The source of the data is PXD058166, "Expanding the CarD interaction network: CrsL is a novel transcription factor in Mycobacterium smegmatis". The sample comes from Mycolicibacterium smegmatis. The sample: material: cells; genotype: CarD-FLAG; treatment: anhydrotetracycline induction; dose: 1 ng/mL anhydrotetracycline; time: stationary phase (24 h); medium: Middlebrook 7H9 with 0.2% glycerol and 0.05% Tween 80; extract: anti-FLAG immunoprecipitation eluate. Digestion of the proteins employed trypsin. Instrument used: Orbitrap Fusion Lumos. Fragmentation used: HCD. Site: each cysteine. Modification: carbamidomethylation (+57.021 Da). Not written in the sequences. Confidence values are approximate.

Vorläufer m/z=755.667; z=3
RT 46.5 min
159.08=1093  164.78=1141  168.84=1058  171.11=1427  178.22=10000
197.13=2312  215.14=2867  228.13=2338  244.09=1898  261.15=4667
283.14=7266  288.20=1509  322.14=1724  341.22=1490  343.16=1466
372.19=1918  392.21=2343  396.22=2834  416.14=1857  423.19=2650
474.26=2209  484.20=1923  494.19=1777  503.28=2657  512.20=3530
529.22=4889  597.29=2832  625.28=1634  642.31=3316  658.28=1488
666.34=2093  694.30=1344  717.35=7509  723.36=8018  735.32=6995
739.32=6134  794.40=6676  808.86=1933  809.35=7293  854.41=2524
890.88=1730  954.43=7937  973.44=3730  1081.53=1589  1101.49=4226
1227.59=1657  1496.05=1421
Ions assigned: y2 +IR 288.20, y4 +GE 474.26, y7 +GAD 717.35, y8 +H 854.41, y14(2+) 735.32, y15(2+) +F 808.86, a2 215.14
Proposed peptide: ELENYFGGADEWHGADGEIR
Match confidence: 90%
Other contenders: none close
Mods: none; Chemical formula: C99H137N27O35; Theoretical neutral mass: 2263.9770 Da; Share of listed intensity explained: 17%; Bonds covered: 6 of 19; Protein: Glucose-methanol-choline oxidoreductase:FAD dependentoxidoreductase:GMC oxidoreductase (MSMEI_3295, I7FM11); Species: Mycolicibacterium smegmatis; Residues whose order the peaks leave open: E1-Y5, G7-W12, G14-D16, G17-E18, I19-R20
Likely also present: SAYPGQITSNM(+15.99)FCAGYLEGGK [z=3] - b2 159.08, y3 261.15, b3 322.14, y5 503.28, y6 666.34, y7 723.36, y8 794.40, y9 954.43, y10 1101.49